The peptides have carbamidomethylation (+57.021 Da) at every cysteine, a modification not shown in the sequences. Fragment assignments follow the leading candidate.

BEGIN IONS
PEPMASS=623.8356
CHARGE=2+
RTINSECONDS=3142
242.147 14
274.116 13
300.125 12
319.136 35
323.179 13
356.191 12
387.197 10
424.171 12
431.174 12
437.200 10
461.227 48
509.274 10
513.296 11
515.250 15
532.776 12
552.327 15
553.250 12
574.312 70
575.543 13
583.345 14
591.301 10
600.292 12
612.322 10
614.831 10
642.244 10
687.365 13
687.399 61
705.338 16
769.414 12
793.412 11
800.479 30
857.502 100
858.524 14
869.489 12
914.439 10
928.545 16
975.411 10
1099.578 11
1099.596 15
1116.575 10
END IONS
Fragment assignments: y9 = 857.502, y6 = 574.312, y7 = 687.399, y5 = 461.227, b3 = 319.136, y8 = 800.479, y10 = 928.545, y12 = 1099.596, int. AGL = 242.147, int. NAGL = 356.191, b8-NH3 = 769.414, int. GNAG = 300.125, prec-H2O(2+) = 614.831
Possible peptides:
1. FGNAGLLLGEAGK, 99%
Molecular formula: C56H91N15O17; Calculated monoisotopic mass: 1245.6717 Da; Mass error: -12.1 ppm; Matched intensity: 57%; Backbone bonds with an ion: 7 of 12; Observed mass: 1245.657 Da; Peptide ends: one end was not made by the enzyme

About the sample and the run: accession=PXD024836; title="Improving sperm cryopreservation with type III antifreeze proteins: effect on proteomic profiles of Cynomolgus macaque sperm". The sample: organism: Macaca fascicularis; material: sperm. Proteolytic enzyme: trypsin. Instrument = timsTOF Pro.